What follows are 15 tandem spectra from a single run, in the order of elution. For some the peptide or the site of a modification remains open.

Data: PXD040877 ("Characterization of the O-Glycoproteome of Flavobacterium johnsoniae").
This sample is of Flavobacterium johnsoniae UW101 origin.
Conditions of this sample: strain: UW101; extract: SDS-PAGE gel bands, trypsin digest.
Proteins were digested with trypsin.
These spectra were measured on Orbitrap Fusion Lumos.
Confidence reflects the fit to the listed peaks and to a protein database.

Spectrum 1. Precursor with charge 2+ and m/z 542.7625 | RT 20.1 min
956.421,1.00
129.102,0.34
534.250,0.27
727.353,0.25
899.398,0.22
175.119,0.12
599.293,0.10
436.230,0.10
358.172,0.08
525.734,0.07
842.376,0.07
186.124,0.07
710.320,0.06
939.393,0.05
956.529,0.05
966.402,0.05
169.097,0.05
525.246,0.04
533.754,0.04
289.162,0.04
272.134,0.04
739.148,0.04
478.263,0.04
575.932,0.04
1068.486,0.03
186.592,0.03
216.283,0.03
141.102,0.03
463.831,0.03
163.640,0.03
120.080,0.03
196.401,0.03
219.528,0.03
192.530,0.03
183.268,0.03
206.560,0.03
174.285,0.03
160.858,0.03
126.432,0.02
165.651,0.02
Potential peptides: {"KGGDQYFNR": 0.99}
PTMs: none; Chemical formula: C47H69N15O15; Theoretical neutral mass: 1083.5098 Da; Bonds covered: 8 of 8; Source protein: Uncharacterized protein (Fjoh_0601, A5FMD1); Position in protein: 610-618; Observed mass: 1083.510 Da
Annotated peaks: y8 (956.42), precursor-NH3^2+ (534.25), y5 (727.35), y7 (899.40), y1 (175.12), y4 (599.29), y3 (436.23), b4 (358.17), y6 (842.38), b2 (186.12), y5-NH3 (710.32), y8-NH3 (939.39), b2-NH3 (169.10), precursor-H2O^2+ (533.75), y2 (289.16), y2-NH3 (272.13), immonium F (120.08)

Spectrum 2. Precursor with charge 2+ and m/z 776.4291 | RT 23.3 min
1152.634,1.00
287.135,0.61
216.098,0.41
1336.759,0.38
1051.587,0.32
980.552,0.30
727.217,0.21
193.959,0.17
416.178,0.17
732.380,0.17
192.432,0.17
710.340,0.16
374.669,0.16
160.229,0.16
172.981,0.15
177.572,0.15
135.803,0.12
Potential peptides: {"SQAITATTNKVVYR": 0.90}
PTMs: none; Chemical formula: C67H114N20O22; Theoretical neutral mass: 1550.8417 Da; Bonds covered: 5 of 13; Source protein: Hypothetical lipoprotein (Fjoh_2510, A5FGY9); Position in protein: 234-247; Observed mass: 1550.844 Da
Annotated peaks: y10 (1152.63), b3 (287.14), b2 (216.10), y12 (1336.76), y9 (1051.59), y8 (980.55)

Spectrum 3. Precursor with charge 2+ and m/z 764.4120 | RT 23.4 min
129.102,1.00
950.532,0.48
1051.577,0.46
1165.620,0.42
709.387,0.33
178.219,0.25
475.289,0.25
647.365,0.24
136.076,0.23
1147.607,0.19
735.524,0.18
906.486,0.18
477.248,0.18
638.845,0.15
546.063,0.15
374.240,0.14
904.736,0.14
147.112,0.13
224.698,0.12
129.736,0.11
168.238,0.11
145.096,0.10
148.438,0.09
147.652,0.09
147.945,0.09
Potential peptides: {"YAKNTGAIAYTGAVK": 0.99}
PTMs: none; Chemical formula: C69H110N18O21; Theoretical neutral mass: 1526.8093 Da; Bonds covered: 8 of 14; Source protein: Uncharacterized protein (Fjoh_0601, A5FMD1); Position in protein: 497-511; Observed mass: 1526.809 Da
Annotated peaks: y1-H2O (129.10), y10 (950.53), y11 (1051.58), y12 (1165.62), y7 (709.39), y5 (475.29), y13^2+ (647.37), immonium Y (136.08), y12-H2O (1147.61), b4 (477.25), y13-NH3^2+ (638.85), y4 (374.24), y1 (147.11)

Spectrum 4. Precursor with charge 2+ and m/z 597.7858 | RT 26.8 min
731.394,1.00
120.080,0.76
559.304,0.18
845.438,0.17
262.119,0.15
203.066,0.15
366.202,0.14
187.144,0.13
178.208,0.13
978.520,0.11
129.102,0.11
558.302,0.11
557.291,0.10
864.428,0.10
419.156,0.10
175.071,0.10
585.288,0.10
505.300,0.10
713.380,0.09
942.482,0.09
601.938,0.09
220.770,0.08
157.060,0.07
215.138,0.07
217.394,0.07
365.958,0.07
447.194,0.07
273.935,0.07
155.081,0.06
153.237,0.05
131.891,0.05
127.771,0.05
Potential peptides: {"SDFNPESTGLK": 0.90}
PTMs: none; Chemical formula: C51H79N13O20; Theoretical neutral mass: 1193.5564 Da; Bonds covered: 4 of 10; Source protein: 4-hydroxyphenylpyruvate dioxygenase (Fjoh_0729, A5FM06); Position in protein: 173-183; Observed mass: 1193.557 Da
Annotated peaks: y7 (731.39), immonium F (120.08), y8 (845.44), int. FN (262.12), b2 (203.07), y7^2+ (366.20), y1-H2O (129.10), a2 (175.07), int. PESTGL (585.29), y5 (505.30), y7-H2O (713.38)

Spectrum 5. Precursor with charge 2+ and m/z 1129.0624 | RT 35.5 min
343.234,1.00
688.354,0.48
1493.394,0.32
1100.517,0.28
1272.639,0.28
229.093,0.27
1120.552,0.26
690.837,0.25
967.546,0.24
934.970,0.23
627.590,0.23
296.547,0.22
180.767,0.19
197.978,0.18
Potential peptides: {"KNNVESAEIDLNEITEDPVK": 0.60, "none of these": 0.40}
Observed mass: 2256.110 Da
Annotated peaks: y3 (343.23), y6 (688.35), b10 (1100.52), y11 (1272.64), int. NN (229.09), precursor-NH3^2+ (1120.55)

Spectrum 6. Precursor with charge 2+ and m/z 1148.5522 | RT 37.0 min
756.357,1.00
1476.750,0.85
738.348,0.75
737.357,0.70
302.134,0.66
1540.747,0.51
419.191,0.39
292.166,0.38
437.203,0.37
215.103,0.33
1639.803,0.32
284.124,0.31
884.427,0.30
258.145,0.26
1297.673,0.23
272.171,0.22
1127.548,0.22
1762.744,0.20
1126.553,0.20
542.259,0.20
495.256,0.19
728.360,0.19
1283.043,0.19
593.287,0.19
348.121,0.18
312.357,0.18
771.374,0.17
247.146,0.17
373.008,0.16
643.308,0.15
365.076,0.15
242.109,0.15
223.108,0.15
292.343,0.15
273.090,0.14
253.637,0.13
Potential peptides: {"VDSYKYPM(ox)GLELFGANGYQK": 0.90}
PTMs: oxidation on M8; Chemical formula: C105H154N24O32S; Theoretical neutral mass: 2295.0882 Da; Bonds covered: 8 of 19; Source protein: Beta-1,3-glucanase-like protein Glycoside hydrolase family 64 (Fjoh_4176, A5FC90); Position in protein: 178-197; Observed mass: 2295.090 Da
Annotated peaks: b6 (756.36), y14-CH4SO (1476.75), b6-H2O (738.35), y7 (737.36), b3 (302.13), y14 (1540.75), int. YK (292.17), b2 (215.10), y15-CH4SO (1639.80), b3-H2O (284.12), y8 (884.43), y2-NH3 (258.15), y10 iso1 (1127.55), y10 (1126.55), int. SYKY (542.26), y4 (495.26), a6 (728.36), b5 (593.29), b13-H2O^2+ (771.37)

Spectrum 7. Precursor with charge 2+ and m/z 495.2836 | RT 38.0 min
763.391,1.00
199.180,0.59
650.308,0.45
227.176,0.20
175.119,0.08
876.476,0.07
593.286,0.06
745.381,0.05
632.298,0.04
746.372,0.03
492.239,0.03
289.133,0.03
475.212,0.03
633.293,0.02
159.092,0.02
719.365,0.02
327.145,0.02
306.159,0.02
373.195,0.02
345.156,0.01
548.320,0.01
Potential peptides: {"LIIGTWMR": 0.99}
PTMs: none; Chemical formula: C46H76N12O10S; Theoretical neutral mass: 988.5528 Da; Bonds covered: 7 of 7; Source protein: Hypothetical lipoprotein (Fjoh_4072, A5FCI7); Position in protein: 233-240; Observed mass: 988.553 Da
Annotated peaks: y6 (763.39), a2 (199.18), y5 (650.31), b2 (227.18), y1 (175.12), y7 (876.48), y4 (593.29), y6-H2O (745.38), y5-H2O (632.30), y6-NH3 (746.37), y3 (492.24), y2-NH3 (289.13), y3-NH3 (475.21), immonium W (159.09), int. GTW-H2O (327.15), y2 (306.16), y6-H2O^2+ (373.20), int. GTW (345.16)

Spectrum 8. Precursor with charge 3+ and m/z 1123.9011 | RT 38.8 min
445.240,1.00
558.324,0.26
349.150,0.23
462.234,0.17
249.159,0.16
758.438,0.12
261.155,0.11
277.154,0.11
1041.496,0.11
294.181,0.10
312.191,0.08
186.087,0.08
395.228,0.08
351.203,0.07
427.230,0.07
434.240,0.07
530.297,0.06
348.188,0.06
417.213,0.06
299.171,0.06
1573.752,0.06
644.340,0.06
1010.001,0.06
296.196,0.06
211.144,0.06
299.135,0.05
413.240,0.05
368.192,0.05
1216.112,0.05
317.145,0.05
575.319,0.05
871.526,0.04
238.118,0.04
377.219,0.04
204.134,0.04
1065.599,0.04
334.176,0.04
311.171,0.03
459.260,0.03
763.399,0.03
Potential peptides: {"IYGQLSITPLTTPVNC(cam)NGM(ox)NNGHITVIPSGGK": 0.90}
PTMs: carbamidomethylation on C16 and oxidation on M19; Chemical formula: C145H237N41O47S2; Theoretical neutral mass: 3368.6857 Da; Bonds covered: 13 of 31; Source protein: Secretion system C-terminal sorting domain-containing protein (Fjoh_1269, A5FKG0); Position in protein: 102-133; Observed mass: 3368.681 Da
Annotated peaks: y5 (445.24), y6 (558.32), int. YGQ (349.15), b4 (462.23), a2 (249.16), y8 (758.44), y3 (261.16), b2 (277.15), y20^2+ (1041.50), int. ITP-H2O (294.18), int. ITP (312.19), int. GQ (186.09), y5-H2O (427.23), a4 (434.24), y4 (348.19), int. GQL (299.17), b6-H2O (644.34), int. PL (211.14), int. PSGG (299.14), int. TPLT (413.24), b5 (575.32), y9 (871.53), y2 (204.13), y11 (1065.60), b3 (334.18), int. PVN (311.17)

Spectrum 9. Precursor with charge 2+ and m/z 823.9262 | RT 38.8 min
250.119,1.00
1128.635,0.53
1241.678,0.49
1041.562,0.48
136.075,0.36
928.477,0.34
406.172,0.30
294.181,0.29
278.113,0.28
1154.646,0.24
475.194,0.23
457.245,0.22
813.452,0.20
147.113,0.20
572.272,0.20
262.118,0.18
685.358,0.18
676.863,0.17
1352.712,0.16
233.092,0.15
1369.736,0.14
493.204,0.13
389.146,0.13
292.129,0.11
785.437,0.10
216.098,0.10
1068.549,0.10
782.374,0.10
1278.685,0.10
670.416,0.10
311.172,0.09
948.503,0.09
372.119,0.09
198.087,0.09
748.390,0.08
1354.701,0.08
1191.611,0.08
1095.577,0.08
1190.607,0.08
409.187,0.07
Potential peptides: {"NYQSIIDKIDYFK": 0.99}
PTMs: none; Chemical formula: C77H115N17O23; Theoretical neutral mass: 1645.8352 Da; Bonds covered: 11 of 12; Source protein: Candidate alpha-glycosidase Glycoside hydrolase family 13 (Fjoh_1408, A5FK34); Position in protein: 402-414; Observed mass: 1645.838 Da
Annotated peaks: a2 (250.12), y10 (1241.68), y8 (1041.56), immonium Y (136.08), y7 (928.48), b3 (406.17), y2 (294.18), b2 (278.11), y9 (1154.65), b4-H2O (475.19), y3 (457.25), y6 (813.45), y1 (147.11), y4 (572.27), y5 (685.36), y11-NH3^2+ (676.86), y11-NH3 (1352.71), y11 (1369.74), b4 (493.20), b3-NH3 (389.15), int. YQ (292.13), int. QS (216.10), int. QS-H2O (198.09), b10 iso1 (1191.61), b10 (1190.61)

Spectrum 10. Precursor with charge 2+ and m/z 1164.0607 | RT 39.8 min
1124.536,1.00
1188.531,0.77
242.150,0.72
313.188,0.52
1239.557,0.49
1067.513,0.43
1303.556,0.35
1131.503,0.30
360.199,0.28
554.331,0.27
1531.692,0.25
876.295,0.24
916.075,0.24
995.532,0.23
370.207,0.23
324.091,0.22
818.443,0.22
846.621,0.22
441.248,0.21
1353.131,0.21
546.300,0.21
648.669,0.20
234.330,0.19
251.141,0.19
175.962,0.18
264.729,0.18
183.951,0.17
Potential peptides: {"IQIGAAIEDLDGPPEDM(ox)SVQGR": 0.90}
PTMs: oxidation on M17; Chemical formula: C97H159N27O37S; Theoretical neutral mass: 2326.1111 Da; Bonds covered: 7 of 21; Source protein: Cell shape-determining protein MreB (mreB, A5FJX8); Position in protein: 209-230; Observed mass: 2326.107 Da
Annotated peaks: y11-CH4SO (1124.54), y11 (1188.53), b2 (242.15), int. IGAA (313.19), y12-CH4SO (1239.56), y10-CH4SO (1067.51), y12 (1303.56), y10 (1131.50), y3 (360.20), b6 (554.33), int. QIGA (370.21), y5 (546.30)

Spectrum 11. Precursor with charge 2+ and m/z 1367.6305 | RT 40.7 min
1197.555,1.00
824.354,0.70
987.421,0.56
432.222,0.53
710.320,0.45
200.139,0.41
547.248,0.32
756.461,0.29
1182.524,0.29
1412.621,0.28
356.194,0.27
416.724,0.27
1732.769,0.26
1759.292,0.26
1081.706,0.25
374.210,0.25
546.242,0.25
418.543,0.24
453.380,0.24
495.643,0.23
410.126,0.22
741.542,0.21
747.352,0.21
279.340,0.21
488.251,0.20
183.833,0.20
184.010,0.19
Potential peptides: {"NLQTASMASVTSMTNPLYNYDGNNK": 0.90}
PTMs: none; Chemical formula: C114H180N32O42S2; Theoretical neutral mass: 2733.2374 Da; Bonds covered: 6 of 24; Source protein: Uncharacterized protein (Fjoh_0601, A5FMD1); Position in protein: 1576-1600; Observed mass: 2733.246 Da
Annotated peaks: y10 (1197.56), y7 (824.35), y8 (987.42), y4 (432.22), a2 (200.14), y5 (547.25), b3 (356.19), int. PLY (374.21), int. NPLY (488.25)

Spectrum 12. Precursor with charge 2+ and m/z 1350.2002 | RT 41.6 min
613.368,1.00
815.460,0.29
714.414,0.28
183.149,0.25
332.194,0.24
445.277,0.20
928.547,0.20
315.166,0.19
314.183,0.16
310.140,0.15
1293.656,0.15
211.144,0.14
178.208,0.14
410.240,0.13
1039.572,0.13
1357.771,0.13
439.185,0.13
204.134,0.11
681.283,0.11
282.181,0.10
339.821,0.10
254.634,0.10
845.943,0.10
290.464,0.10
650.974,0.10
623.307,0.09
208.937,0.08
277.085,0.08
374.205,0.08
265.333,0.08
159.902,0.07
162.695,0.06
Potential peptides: {"LPPDEAGNYGNLTSTIQLTTPAIQGK": 0.90}
PTMs: none; Chemical formula: C118H191N31O41; Theoretical neutral mass: 2698.3814 Da; Bonds covered: 11 of 25; Source protein: Uncharacterized protein (Fjoh_2068, A5FI74); Position in protein: 409-434; Observed mass: 2698.386 Da
Annotated peaks: y6 (613.37), y8 (815.46), y7 (714.41), a2 (183.15), y3 (332.19), y4 (445.28), y9 (928.55), y3-NH3 (315.17), y3-H2O (314.18), int. PPD (310.14), y25^2+ (1293.66), b2 (211.14), int. PAIQ (410.24), y10-NH3 (1039.57), y13 (1357.77), int. PPDE (439.19), y2 (204.13), int. PAI (282.18), b6 (623.31)

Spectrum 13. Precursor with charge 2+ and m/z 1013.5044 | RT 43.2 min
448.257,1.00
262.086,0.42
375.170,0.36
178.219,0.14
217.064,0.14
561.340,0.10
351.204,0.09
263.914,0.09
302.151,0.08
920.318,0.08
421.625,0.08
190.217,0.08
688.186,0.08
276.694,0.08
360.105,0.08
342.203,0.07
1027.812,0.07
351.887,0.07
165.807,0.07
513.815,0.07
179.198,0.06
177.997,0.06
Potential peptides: {"M(ox)NLYNDESLIQQIPGFK": 0.90}
PTMs: oxidation on M1; Chemical formula: C90H140N22O29S; Theoretical neutral mass: 2024.9877 Da; Bonds covered: 5 of 16; Source protein: Alpha/beta hydrolase fold protein (Fjoh_3105, A5FF96); Position in protein: 1-17; Observed mass: 2024.994 Da
Annotated peaks: y4 (448.26), b2 (262.09), b3 (375.17), y5 (561.34), y3 (351.20), int. PGF (302.15)

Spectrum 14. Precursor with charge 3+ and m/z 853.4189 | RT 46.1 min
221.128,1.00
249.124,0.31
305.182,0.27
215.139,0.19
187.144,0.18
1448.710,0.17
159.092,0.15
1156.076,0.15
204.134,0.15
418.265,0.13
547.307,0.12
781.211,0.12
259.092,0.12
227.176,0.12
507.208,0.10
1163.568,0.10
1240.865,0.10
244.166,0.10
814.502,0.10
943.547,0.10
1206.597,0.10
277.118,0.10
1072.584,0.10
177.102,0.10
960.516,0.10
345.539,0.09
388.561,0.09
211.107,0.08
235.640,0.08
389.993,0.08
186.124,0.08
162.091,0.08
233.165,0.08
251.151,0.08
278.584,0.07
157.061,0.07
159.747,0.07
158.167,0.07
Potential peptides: {"TFEEWNQTDDLRSYLIEITGK": 0.90}
PTMs: none; Chemical formula: C114H172N28O39; Theoretical neutral mass: 2557.2336 Da; Bonds covered: 6 of 20; Source protein: 6-phosphogluconate dehydrogenase, decarboxylating (Fjoh_4799, A5FAH3); Position in protein: 218-238; Observed mass: 2557.235 Da
Annotated peaks: a2 (221.13), b2 (249.12), y3 (305.18), int. IT (215.14), int. IT-CO (187.14), immonium W (159.09), y2 (204.13), y4 (418.27), y5 (547.31), int. EE (259.09), int. LI (227.18), b4 (507.21), int. FE (277.12), y2-H2O (186.12)

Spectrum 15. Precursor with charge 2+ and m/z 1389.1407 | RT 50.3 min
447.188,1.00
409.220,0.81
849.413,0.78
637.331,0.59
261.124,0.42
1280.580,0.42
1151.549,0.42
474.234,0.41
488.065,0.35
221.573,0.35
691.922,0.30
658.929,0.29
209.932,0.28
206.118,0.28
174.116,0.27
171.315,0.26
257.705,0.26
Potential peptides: {"GLSYAPYADLIWM(ox)ETSNPDLDYAR": 0.60, "none of these": 0.40}
Observed mass: 2776.267 Da
Annotated peaks: int. PYAD (447.19), y3 (409.22), y7 (849.41), y5 (637.33), int. PY (261.12), y11 (1280.58), b5-H2O (474.23)